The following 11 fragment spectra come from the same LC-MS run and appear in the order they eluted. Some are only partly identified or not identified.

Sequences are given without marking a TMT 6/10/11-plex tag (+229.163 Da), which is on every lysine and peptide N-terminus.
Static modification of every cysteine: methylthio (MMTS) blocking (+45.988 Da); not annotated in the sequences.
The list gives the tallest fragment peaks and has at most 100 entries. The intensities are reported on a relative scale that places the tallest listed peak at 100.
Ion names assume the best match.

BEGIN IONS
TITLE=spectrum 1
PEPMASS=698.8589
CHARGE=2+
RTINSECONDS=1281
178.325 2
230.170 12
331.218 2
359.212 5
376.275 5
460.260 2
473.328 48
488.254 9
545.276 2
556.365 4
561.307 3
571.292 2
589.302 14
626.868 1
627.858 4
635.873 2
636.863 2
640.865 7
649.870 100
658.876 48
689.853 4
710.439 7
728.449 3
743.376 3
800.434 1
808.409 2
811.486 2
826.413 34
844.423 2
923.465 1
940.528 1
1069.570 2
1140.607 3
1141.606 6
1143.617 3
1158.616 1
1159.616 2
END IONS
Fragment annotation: y1 +K 376.28 | y2 +P 473.33 | y5 +PGT(ph) 808.41 | b1 +E 359.21 | b2 +E 488.25 | b3 +T 589.30 | b5 +PG 743.38 | y3-H3PO4 556.37 | y5-H3PO4 710.44 | y6-H3PO4 811.49 | y7-H3PO4 940.53 | b3-H2O 571.29 | b6-H3PO4 826.41 | b7-H3PO4 923.47 | a1 331.22 | a2 460.26 | a3 561.31 | p-H3PO4²⁺ 649.87 | p-H2O²⁺ 689.85 | tag ion 230.17
Leading candidate: EETPGT(ph)PK
Probability: 99%
Next best: none
Mass error: -1.4 ppm
Explained intensity: 74%
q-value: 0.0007
Order taken from the database: P4-G5

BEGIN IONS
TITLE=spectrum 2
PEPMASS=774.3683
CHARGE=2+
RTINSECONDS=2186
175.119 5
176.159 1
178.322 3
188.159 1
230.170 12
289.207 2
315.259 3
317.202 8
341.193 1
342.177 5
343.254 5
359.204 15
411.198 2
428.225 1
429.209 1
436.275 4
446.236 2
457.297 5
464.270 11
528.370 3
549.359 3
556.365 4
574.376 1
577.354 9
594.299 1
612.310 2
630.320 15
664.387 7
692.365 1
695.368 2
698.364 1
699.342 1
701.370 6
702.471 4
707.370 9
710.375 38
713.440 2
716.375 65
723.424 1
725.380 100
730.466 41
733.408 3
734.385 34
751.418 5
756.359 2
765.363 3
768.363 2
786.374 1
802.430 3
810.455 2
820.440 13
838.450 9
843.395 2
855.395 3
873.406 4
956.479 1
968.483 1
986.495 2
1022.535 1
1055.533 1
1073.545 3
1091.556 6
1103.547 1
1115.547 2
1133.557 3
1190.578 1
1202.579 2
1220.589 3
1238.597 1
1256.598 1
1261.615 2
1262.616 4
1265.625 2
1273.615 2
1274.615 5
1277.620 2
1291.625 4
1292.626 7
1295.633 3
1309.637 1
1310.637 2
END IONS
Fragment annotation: y1 +R 175.12 | y3 +PS 359.20 | y4 +S 446.24 | y6 +PS 630.32 | b1 +S 317.20 | b2 +F 464.27 | b3 +I 577.35 | b4 +S 664.39 | b5 +S 751.42 | y3-H2O 341.19 | y3-NH3 342.18 | y4-H2O 428.23 | y4-NH3 429.21 | y6-H2O 612.31 | y7-H3PO4 699.34 | y8-H3PO4 786.37 | y9-H3PO4 873.41 | y10-H3PO4 986.50 | y11-H3PO4 1133.56 | b5-H2O 733.41 | b6-H3PO4 820.44 | b9-H3PO4 1091.56 | a1 289.21 | a2 436.28 | a3 549.36 | a5 723.42 | p-H3PO4²⁺ 725.38 | p-H2O²⁺ 765.36 | tag ion 230.17
Leading candidate: SFISSS(ph)PSSPSR
Probability: 80%
Next best: SFISSSPSS(ph)PSR 15%; SFISSSPS(ph)SPSR 5%
The doubt is over which residue is modified.

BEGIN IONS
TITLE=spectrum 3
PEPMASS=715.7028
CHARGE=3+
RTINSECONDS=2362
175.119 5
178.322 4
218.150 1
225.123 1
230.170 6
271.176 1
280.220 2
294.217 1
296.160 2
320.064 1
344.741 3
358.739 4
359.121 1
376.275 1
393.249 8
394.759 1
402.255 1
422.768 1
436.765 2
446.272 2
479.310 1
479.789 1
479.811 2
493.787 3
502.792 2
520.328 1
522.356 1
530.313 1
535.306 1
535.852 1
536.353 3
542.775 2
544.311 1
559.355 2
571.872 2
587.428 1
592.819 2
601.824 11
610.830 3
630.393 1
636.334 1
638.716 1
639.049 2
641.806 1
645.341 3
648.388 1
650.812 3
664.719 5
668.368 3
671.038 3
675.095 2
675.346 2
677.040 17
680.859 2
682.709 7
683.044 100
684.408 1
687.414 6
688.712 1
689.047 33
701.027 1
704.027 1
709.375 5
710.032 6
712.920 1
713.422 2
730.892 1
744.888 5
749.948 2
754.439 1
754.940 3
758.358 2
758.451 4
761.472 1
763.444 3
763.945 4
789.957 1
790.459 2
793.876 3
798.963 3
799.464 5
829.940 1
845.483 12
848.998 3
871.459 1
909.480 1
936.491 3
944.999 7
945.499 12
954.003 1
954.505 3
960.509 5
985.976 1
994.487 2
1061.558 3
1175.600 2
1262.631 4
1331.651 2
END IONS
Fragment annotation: y1 +R 175.12 | y4 +GTL 446.27 | y5 +L 559.36 | y6 +A 630.39 | y7 +G 687.41 | y8 +A 758.45 | y9 +S 845.48 | y10 +D 960.51 | y11 +T 1061.56 | y12 +N 1175.60 | y13 +S 1262.63 | b1 +K 587.43 | b1²⁺ 294.22 | b2²⁺ +E 358.74 | b5²⁺ +S(ph)SN 542.78 | b7²⁺ +TD 650.81 | b10²⁺ +SAG 758.36 | b11²⁺ +A 793.88 | y2-NH3 271.18 | y14-H3PO4 1331.65 | b3-H3PO4²⁺ 393.25 | b4-H3PO4²⁺ 436.77 | b5-H3PO4²⁺ 493.79 | b6-H3PO4²⁺ 544.31 | b7-H3PO4²⁺ 601.82 | b7-H2O²⁺ 641.81 | b8-H3PO4²⁺ 645.34 | b9-H3PO4²⁺ 680.86 | b10-H3PO4²⁺ 709.38 | b11-H3PO4²⁺ 744.89 | b13-H3PO4²⁺ 829.94 | p-H3PO4³⁺ 683.04 | p-NH3³⁺ 710.03 | tag ion 230.17
Leading candidate: KES(ph)SNTDSAGALGTLR
Probability: 95%
Next best: none
Mass error: -0.7 ppm
Explained intensity: 54%
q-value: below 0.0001
Order taken from the database: G13-L15

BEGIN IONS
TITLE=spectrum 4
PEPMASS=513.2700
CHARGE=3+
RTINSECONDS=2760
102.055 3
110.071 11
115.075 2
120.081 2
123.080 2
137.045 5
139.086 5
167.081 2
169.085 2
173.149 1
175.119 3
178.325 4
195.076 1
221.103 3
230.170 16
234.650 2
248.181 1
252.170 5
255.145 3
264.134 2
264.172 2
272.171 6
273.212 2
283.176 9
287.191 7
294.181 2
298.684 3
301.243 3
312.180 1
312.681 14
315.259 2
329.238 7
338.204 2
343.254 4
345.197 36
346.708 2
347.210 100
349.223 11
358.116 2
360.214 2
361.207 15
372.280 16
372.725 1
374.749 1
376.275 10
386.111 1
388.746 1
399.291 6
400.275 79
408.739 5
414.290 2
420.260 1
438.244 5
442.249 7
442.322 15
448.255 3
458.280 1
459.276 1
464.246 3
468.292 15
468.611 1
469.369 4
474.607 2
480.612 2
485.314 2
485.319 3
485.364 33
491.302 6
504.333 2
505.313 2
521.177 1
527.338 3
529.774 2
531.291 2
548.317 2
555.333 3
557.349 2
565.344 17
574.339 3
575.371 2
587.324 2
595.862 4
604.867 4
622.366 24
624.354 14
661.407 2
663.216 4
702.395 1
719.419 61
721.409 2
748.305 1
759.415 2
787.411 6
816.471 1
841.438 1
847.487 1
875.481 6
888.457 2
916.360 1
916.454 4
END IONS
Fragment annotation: y1 +R 175.12 | y2 +P 272.17 | y4 +PV 468.29 | y4²⁺ 234.65 | y5 +P 565.34 | y5²⁺ 283.18 | y6 +G 622.37 | y7 +P 719.42 | y7²⁺ 360.21 | y8 +P 816.47 | y8²⁺ 408.74 | b1 +D 345.20 | b2 +P 442.25 | b3 +I 555.33 | y2-NH3 255.15 | y5-NH3 548.32 | y7-NH3 702.40 | b4-H3PO4 624.35 | b5-H3PO4 721.41 | b7-H3PO4 875.48 | a3 527.34 | p-H3PO4³⁺ 480.61 | int(PPV) 294.18 | int(PGPPV) 448.26 | tag ion 230.17
Leading candidate: DPIS(ph)PPGPPVPR
Probability: 99%
Next best: none
Mass error: -1.5 ppm
Explained intensity: 34%
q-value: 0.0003
Order taken from the database: P9-V10

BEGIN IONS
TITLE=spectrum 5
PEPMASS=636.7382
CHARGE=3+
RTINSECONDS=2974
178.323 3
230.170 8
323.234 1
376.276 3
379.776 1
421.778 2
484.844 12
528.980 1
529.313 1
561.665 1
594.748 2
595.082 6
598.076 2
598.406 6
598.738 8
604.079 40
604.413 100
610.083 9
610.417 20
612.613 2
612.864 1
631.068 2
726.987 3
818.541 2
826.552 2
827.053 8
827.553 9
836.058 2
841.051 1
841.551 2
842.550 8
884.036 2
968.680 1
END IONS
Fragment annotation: y1 +K 376.28 | y3²⁺ +IR 323.23 | y4²⁺ +L 379.78 | y6 +PL 968.68 | y6²⁺ 484.84 | b4-H3PO4 842.55 | b4-H3PO4²⁺ 421.78 | p-H3PO4³⁺ 604.08 | p-NH3³⁺ 631.07 | tag ion 230.17
Leading candidate: SVKS(ph)PLLIRK
Probability: 80%
Next best: S(ph)VKSPLLIRK 10%
The doubt is over which residue is modified.

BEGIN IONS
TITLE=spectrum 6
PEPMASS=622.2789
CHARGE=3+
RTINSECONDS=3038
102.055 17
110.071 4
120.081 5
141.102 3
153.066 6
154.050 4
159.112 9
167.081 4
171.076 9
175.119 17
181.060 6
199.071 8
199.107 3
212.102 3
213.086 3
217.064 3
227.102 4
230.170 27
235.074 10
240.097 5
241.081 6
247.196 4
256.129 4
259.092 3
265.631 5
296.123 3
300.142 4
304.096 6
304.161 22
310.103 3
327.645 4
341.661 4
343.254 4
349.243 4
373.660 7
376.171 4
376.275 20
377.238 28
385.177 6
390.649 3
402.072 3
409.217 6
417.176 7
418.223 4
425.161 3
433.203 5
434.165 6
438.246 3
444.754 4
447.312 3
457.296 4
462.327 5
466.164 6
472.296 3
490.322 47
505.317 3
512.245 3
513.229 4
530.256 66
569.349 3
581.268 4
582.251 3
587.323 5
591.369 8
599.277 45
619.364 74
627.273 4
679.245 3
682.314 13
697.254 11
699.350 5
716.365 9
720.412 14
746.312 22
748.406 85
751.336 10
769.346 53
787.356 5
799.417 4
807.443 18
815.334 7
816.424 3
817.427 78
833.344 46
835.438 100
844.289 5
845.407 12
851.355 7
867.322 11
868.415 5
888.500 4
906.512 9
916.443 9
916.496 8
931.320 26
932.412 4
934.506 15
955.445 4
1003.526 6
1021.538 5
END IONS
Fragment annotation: y1 +R 175.12 | y2 +E 304.16 | y3 +E 433.20 | y4 +P 530.26 | y4²⁺ 265.63 | y5 +S(ph) 697.25 | y6 +M(ox) 844.29 | y7 +S 931.32 | y7²⁺ 466.16 | b1 +F 377.24 | b2 +L 490.32 | b3 +E 619.36 | b4 +E 748.41 | b5 +S 835.44 | b6 +V 934.51 | b7 +S 1021.54 | y4-H2O 512.25 | y4-NH3 513.23 | y5-H3PO4 599.28 | y5-H2O 679.25 | y5-H3PO4²⁺ 300.14 | y6-H3PO4 746.31 | y6-H3PO4²⁺ 373.66 | y7-H3PO4 833.34 | y7-CH4SO 867.32 | y7-H3PO4²⁺ 417.18 | y7-CH4SO²⁺ 434.17 | y8-H3PO4 932.41 | b5-H2O 817.43 | b6-H2O 916.50 | b7-H2O 1003.53 | a1 349.24 | a2 462.33 | a3 591.37 | a4 720.41 | a5 807.44 | a6 906.51 | int(PE-CO) 199.11 | int(SM(ox)-H2O) 217.06 | int(PE) 227.10 | int(SM(ox)) 235.07 | int(EE-H2O) 241.08 | int(EE) 259.09 | int(SM(ox)S(ph)) 402.07 | imm E 102.06 | imm F 120.08 | tag ion 230.17
Leading candidate: FLEESVSM(ox)S(ph)PEER
Probability: 99%
Next best: none
Mass error: -0.8 ppm
Explained intensity: 73%
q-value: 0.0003
Order taken from the database: none

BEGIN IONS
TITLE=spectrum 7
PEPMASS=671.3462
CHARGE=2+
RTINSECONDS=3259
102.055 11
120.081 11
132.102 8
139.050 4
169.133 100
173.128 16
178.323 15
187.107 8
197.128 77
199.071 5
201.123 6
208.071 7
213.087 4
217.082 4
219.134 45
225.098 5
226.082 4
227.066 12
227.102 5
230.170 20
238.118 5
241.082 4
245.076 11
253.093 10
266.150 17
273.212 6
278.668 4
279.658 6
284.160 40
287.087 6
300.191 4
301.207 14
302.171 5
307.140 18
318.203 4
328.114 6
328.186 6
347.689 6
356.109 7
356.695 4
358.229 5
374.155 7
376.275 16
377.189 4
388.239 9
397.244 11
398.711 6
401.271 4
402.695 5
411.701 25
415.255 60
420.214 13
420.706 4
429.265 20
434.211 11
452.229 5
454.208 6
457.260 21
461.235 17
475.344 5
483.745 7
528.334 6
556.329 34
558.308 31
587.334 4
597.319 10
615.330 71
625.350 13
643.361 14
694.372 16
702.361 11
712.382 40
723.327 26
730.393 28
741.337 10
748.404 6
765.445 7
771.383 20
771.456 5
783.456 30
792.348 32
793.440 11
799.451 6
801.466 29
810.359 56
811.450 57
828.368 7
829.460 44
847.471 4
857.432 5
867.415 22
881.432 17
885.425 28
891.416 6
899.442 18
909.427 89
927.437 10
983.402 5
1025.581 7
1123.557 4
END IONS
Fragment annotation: y1 +I 132.10 | y2 +S 219.13 | y3 +V 318.20 | y4 +P 415.26 | b1 +A 301.21 | b2 +S 388.24 | b5 +S(ph)VS 741.34 | b6 +S 828.37 | b7 +V 927.44 | b9 +PV 1123.56 | y2-H2O 201.12 | y3-H2O 300.19 | y4-H2O 397.24 | b3-H3PO4 457.26 | b4-H3PO4 556.33 | b5-H3PO4 643.36 | b5-H2O 723.33 | b6-H3PO4 730.39 | b6-H2O 810.36 | b7-H3PO4 829.46 | b7-H2O 909.43 | b9-H3PO4 1025.58 | a1 273.21 | a7 899.44 | int(SVP-H2O) 266.15 | int(SVP) 284.16 | tag ion 230.17
Leading candidate: ASS(ph)VSSVPVSI
Probability: 98%
Next best: none
Mass error: -1.0 ppm
Explained intensity: 37%
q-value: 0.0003
Order taken from the database: S3-S5

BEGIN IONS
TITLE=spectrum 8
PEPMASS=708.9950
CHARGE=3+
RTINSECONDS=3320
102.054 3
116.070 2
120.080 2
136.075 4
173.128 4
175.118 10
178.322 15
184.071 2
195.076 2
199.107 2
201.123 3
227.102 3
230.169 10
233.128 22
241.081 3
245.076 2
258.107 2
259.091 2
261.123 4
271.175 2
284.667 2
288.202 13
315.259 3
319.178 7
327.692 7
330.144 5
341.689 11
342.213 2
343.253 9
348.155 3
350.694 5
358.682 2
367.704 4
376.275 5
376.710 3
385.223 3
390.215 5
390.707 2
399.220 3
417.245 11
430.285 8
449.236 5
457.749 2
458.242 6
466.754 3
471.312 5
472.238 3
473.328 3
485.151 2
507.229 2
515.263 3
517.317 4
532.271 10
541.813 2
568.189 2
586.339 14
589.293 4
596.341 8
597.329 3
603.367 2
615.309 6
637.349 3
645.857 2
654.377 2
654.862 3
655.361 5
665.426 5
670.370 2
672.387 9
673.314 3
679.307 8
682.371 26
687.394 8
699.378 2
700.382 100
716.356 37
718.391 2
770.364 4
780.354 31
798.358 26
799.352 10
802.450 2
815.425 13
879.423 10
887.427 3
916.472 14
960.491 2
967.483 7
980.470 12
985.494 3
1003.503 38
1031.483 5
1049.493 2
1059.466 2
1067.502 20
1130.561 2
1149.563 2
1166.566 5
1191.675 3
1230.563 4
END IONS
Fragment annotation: y1 +R 175.12 | y2 +L 288.20 | y3 +E 417.25 | y4 +D 532.27 | y5 +M(ox) 679.31 | y6 +T 780.35 | y7 +V 879.42 | y8 +T 980.47 | y9 +S 1067.50 | y10 +Y 1230.56 | b1 +I 343.25 | b2 +S 430.29 | b3 +S 517.32 | b5 +S(ph)N 798.36 | y2-NH3 271.18 | y5-CH4SO 615.31 | y6-CH4SO 716.36 | y7-CH4SO 815.43 | y8-CH4SO 916.47 | y9-CH4SO 1003.50 | y9-H2O 1049.49 | y10-CH4SO 1166.57 | b4-H3PO4 586.34 | b5-H3PO4 700.38 | b7-H3PO4 960.49 | a1 315.26 | a5 770.36 | int(TV-CO) 173.13 | int(TV) 201.12 | int(PY-CO) 233.13 | int(DE) 245.08 | int(PY) 261.12 | int(PYS-H2O) 330.14 | int(PYS) 348.16 | imm E 102.05 | imm Y 136.08 | tag ion 230.17
Leading candidate: ISSS(ph)NPYSTVTM(ox)DELR
Probability: 95%
Next best: none
Mass error: -0.8 ppm
Explained intensity: 65%
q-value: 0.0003
Order taken from the database: S4-N5

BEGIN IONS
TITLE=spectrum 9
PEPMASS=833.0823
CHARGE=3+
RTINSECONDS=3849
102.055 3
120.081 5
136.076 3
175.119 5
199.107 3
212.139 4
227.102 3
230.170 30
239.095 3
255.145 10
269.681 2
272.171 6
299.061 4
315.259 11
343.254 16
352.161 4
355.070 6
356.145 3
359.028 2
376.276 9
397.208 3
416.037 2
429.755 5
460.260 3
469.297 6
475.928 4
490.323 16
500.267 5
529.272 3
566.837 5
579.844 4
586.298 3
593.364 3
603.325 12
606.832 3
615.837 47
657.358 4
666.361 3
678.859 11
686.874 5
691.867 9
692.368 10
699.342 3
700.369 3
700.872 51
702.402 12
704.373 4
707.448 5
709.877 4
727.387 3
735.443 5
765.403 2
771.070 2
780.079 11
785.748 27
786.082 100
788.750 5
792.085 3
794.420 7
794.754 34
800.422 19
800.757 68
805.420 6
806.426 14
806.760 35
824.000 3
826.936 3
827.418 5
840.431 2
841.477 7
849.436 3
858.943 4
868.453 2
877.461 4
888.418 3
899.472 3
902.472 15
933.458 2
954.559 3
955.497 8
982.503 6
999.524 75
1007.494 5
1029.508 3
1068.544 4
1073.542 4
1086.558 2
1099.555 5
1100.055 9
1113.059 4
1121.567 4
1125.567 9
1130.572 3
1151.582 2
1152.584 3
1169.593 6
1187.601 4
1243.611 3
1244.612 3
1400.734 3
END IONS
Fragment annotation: y1 +R 175.12 | y2 +P 272.17 | y5 +PSF 603.33 | y6 +T 704.37 | y7 +T 805.42 | y8 +P 902.47 | y9 +P 999.52 | y9²⁺ 500.27 | b1 +I 343.25 | b2 +F 490.32 | b4 +PD 702.40 | b5²⁺ +R 429.76 | b9²⁺ 615.84 | b10²⁺ +T 666.36 | y2-NH3 255.15 | y5-NH3 586.30 | y9-NH3 982.50 | y10-H3PO4 1068.54 | y11-H3PO4 1169.59 | y16-H3PO4²⁺ 849.44 | b5-NH3 841.48 | b6-NH3 954.56 | b9-H2O²⁺ 606.83 | b10-H2O²⁺ 657.36 | b11-H3PO4 1400.73 | b11-H3PO4²⁺ 700.87 | a1 315.26 | p-H3PO4³⁺ 800.42 | int(PPTT) 397.21 | imm F 120.08 | tag ion 230.17
Leading candidate: IFPDRLSGDTS(ph)PPTTPSFPR
Probability: 50%
Next best: IFPDRLSGDT(ph)SPPTTPSFPR 30%; IFPDRLS(ph)GDTSPPTTPSFPR 15%
The doubt is over which residue is modified.

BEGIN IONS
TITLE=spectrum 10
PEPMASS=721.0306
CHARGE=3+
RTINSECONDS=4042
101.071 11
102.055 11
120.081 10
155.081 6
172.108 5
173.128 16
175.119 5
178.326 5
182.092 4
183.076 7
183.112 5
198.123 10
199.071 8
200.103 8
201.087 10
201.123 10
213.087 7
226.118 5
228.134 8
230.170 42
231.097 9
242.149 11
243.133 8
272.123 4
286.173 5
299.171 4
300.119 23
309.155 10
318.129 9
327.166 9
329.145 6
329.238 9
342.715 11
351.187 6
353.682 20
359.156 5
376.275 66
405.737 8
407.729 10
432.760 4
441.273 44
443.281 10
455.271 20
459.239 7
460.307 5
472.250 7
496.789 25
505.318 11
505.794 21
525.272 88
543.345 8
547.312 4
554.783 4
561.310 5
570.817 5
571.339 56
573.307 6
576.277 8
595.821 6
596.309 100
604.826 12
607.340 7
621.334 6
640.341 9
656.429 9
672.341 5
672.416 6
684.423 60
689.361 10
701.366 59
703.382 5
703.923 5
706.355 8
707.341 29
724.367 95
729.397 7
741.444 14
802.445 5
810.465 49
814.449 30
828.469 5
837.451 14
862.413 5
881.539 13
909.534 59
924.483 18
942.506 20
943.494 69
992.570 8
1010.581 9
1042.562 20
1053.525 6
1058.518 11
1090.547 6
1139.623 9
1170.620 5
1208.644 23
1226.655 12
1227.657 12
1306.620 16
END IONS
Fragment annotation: y1 +K 376.28 | y2 +C 525.27 | y3 +A 596.31 | y4 +Q 724.37 | y5 +L 837.45 | y6 +S 924.48 | y7 +E 1053.53 | b1 +V 329.24 | b2 +N 443.28 | b3 +Q 571.34 | b4 +I 684.42 | b5 +G 741.44 | y4-H2O 706.36 | y4-NH3 707.34 | b6-H3PO4 810.47 | b7-H3PO4 909.53 | b8-H3PO4 1010.58 | b8-H2O 1090.55 | b9-H3PO4 1139.62 | b10-H3PO4 1226.66 | b10-H2O 1306.62 | a3 543.35 | a4 656.43 | int(QA-CO) 172.11 | int(VT-CO) 173.13 | int(VT-H2O) 183.11 | int(QA) 200.10 | int(VT) 201.12 | int(TE-H2O) 213.09 | int(TE) 231.10 | int(QI) 242.15 | int(QIG) 299.17 | int(TES-H2O) 300.12 | int(TES) 318.13 | imm Q 101.07 | imm E 102.06 | tag ion 230.17 | b10-H3PO4 isotope 1227.66
Leading candidate: VNQIGS(ph)VTESLQACK
Probability: 99%
Next best: none
Mass error: -1.2 ppm
Explained intensity: 57%
Order taken from the database: S6-T8

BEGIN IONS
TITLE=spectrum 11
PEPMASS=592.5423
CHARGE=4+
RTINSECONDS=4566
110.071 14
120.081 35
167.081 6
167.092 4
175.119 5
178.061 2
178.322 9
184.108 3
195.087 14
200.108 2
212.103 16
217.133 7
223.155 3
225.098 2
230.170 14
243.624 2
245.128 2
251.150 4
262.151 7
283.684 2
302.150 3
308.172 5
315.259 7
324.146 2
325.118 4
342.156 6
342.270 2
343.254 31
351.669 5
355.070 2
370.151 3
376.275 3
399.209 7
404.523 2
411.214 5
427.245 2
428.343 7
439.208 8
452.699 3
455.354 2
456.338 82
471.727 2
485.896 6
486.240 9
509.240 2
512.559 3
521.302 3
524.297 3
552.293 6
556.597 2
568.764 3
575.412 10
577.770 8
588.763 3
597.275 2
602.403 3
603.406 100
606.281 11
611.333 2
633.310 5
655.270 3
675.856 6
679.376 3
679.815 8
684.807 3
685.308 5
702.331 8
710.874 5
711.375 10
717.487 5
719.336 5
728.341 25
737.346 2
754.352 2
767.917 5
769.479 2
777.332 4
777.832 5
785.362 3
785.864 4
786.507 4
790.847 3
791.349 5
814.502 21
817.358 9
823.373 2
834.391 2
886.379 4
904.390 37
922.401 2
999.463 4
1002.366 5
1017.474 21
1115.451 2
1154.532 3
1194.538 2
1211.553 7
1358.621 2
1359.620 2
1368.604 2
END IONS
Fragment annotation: y1 +R 175.12 | y2 +S 262.15 | y3 +H 399.21 | y3²⁺ 200.11 | y4 +S 486.24 | y4²⁺ 243.62 | y5 +F 633.31 | y8 +SDS(ph) 1002.37 | y9 +L 1115.45 | y11²⁺ +GH 655.27 | y13²⁺ +PF 777.33 | b1 +L 343.25 | b2 +I 456.34 | b3 +F 603.41 | b5 +PN 814.50 | y6-H3PO4 702.33 | y6-H3PO4²⁺ 351.67 | y7-H3PO4 817.36 | y8-H3PO4 904.39 | y8-H3PO4²⁺ 452.70 | y9-H3PO4 1017.47 | y9-H3PO4²⁺ 509.24 | y10-H3PO4 1154.53 | y10-H3PO4²⁺ 577.77 | y11-H3PO4 1211.55 | y11-H3PO4²⁺ 606.28 | y12-H3PO4 1358.62 | y12-H3PO4²⁺ 679.82 | y13-H3PO4²⁺ 728.34 | y14-H3PO4²⁺ 785.36 | a1 315.26 | a2 428.34 | a3 575.41 | a5 786.51 | int(GH-CO) 167.09 | int(PN-CO) 184.11 | int(GH) 195.09 | int(PN) 212.10 | int(FP-CO) 217.13 | int(HL-CO) 223.16 | int(SH) 225.10 | int(FP) 245.13 | int(HL) 251.15 | int(PFG) 302.15 | int(GHL) 308.17 | int(FGH) 342.16 | int(PFGH) 439.21 | int(PFGHL) 552.29 | imm H 110.07 | imm F 120.08 | tag ion 230.17 | y13²⁺ isotope 777.83 | y14-H3PO4²⁺ isotope 785.86 | y12-H3PO4 isotope 1359.62
Leading candidate: LIFPNPFGHLSDS(ph)FSHSR
Probability: 99%
Next best: none
Mass error: -0.5 ppm
Explained intensity: 80%
Order taken from the database: P4-N5, P6-F7, G8-H9, S11-S13

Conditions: This one is from Mus musculus. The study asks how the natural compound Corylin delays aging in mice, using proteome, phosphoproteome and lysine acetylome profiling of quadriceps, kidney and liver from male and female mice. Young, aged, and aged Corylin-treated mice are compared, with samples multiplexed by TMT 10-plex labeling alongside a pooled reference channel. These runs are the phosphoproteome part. Recorded for this sample: strain: C57BL/6J; material: quadriceps muscle; extract: TiO2 phosphopeptide enrichment (acetyl-lysine flow-through); sex: female; mixed groups: young, aged, aged + Corylin, pooled reference. Enzymatic digestion was performed using trypsin. The instrument used was Orbitrap Fusion Lumos.